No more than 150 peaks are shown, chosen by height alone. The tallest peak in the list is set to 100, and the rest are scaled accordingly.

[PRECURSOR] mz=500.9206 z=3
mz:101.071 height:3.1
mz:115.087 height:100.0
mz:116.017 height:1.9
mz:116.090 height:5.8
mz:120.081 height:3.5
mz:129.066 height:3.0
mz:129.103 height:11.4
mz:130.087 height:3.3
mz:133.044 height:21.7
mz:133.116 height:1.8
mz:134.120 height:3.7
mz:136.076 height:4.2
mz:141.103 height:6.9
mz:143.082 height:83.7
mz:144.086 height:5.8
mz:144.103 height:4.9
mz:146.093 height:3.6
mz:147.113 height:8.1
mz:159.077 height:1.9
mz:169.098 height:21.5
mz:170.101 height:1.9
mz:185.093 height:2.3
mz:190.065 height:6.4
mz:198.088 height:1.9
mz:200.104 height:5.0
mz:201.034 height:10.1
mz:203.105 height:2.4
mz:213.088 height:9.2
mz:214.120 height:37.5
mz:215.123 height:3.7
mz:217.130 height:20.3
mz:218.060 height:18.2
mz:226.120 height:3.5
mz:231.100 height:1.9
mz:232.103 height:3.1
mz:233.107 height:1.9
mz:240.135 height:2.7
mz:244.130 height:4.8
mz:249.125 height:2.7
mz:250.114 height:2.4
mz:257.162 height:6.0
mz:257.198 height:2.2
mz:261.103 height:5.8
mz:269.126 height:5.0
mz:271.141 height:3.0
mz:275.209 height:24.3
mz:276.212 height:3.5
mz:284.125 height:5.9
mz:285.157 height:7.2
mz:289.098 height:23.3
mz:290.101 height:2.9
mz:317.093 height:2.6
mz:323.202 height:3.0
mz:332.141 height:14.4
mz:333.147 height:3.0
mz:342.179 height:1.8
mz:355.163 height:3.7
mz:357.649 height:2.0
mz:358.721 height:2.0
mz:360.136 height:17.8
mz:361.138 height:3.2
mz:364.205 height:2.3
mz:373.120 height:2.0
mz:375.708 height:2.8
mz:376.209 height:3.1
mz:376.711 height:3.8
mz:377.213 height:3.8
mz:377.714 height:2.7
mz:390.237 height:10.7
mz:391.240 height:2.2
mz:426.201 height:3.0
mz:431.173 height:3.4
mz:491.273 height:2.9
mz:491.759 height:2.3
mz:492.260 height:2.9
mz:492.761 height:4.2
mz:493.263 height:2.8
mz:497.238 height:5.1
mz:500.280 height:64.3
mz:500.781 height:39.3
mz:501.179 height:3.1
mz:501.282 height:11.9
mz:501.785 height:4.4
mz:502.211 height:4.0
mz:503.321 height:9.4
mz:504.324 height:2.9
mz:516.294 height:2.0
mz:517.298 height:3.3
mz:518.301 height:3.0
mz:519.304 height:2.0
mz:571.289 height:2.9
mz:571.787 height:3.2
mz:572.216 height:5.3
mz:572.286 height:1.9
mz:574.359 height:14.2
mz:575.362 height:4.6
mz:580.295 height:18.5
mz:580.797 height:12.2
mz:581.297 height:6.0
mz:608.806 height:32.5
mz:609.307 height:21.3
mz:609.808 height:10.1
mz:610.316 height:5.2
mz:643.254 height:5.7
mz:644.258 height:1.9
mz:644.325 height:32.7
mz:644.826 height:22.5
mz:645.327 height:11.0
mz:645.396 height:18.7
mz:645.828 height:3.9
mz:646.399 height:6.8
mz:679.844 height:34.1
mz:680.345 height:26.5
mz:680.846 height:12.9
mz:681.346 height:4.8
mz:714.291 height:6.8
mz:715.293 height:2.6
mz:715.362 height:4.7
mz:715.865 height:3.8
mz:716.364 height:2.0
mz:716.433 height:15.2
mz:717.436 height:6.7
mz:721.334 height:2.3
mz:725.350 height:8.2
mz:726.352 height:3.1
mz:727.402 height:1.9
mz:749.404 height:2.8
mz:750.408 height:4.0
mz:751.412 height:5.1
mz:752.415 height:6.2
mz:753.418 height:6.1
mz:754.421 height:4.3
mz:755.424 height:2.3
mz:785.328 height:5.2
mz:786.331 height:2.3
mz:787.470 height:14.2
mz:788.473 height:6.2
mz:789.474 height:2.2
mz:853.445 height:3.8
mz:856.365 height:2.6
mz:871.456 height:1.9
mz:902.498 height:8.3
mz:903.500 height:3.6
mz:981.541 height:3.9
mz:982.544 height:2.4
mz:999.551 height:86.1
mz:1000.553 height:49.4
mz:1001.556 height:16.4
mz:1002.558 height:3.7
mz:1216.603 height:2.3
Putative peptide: AAAAGC(+57.02)PDAAAAIDKK (firm, 99%)
Modifications: carbamidomethylation on C6
Elemental formula: C62H105N19O22S
Theoretical neutral mass: 1499.7402 Da
Mass error: -0.2 ppm
Share of listed intensity explained: 73%
Bonds covered: 15 of 15
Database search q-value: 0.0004
Measured neutral mass: 1499.740 Da
Residues the ladder does not order: none
Annotated peaks: 101.07 is int AG-CO, 115.09 is a2, 116.09 is a2 iso1, 129.07 is int AG, 129.10 is y1-H2O, 130.09 is y1-NH3, 133.04 is imm. C(cam), 143.08 is b2, 144.09 is b2 iso1, 147.11 is y1, 185.09 is int PD-CO, 190.07 is int GC(+57.02)-CO, 200.10 is int AAG, 213.09 is int PD, 214.12 is b3, 215.12 is b3 iso1, 218.06 is int GC(+57.02), 244.13 is int DK, 257.16 is a4, 257.20 is y2-H2O, 271.14 is int AAAG, 275.21 is y2, 276.21 is y2 iso1, 284.13 is int PDA, 285.16 is b4, 289.10 is int AGC(+57.02), 290.10 is int AGC(+57.02) iso1, 323.20 is y6(2+), 342.18 is b5, 355.16 is int PDAA, 358.72 is y7(2+), 360.14 is int AAGC(+57.02), 361.14 is int AAGC(+57.02) iso1, 373.12 is int C(+57.02)PD, 390.24 is y3, 391.24 is y3 iso1, 426.20 is int PDAAA, 491.27 is y10-H2O(2+), 497.24 is int PDAAAA, 503.32 is y4, 504.32 is y4 iso1, 571.29 is y11-H2O(2+), 571.79 is y11-NH3(2+), 572.29 is y11-NH3(2+) iso1, 574.36 is y5, 575.36 is y5 iso1, 580.30 is y11(2+), 580.80 is y11(2+) iso1, 581.30 is y11(2+) iso2, 608.81 is y12(2+), 609.31 is y12(2+) iso1, 609.81 is y12(2+) iso2, 644.33 is y13(2+), 644.83 is y13(2+) iso1, 645.33 is y13(2+) iso2, 645.40 is y6, 645.83 is y13(2+) iso3, 646.40 is y6 iso1, 679.84 is y14(2+), 680.35 is y14(2+) iso1, 680.85 is y14(2+) iso2, 681.35 is y14(2+) iso3, 714.29 is b8, 715.29 is b8 iso1, 715.36 is y15(2+), 715.87 is y15(2+) iso1, 716.36 is y15(2+) iso2, 716.43 is y7, 717.44 is y7 iso1, 785.33 is b9, 786.33 is b9 iso1, 787.47 is y8, 788.47 is y8 iso1, 789.47 is y8 iso2, 856.37 is b10, 902.50 is y9, 903.50 is y9 iso1, 981.54 is y10-H2O, 982.54 is y10-H2O iso1, 999.55 is y10, 1000.55 is y10 iso1, 1001.56 is y10 iso2, 1002.56 is y10 iso3, 1216.60 is y12

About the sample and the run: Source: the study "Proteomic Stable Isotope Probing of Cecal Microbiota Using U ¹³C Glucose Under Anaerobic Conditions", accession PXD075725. Digestion was done with trypsin. For these measurements the instrument was Orbitrap Fusion Lumos and fragmentation was done by HCD.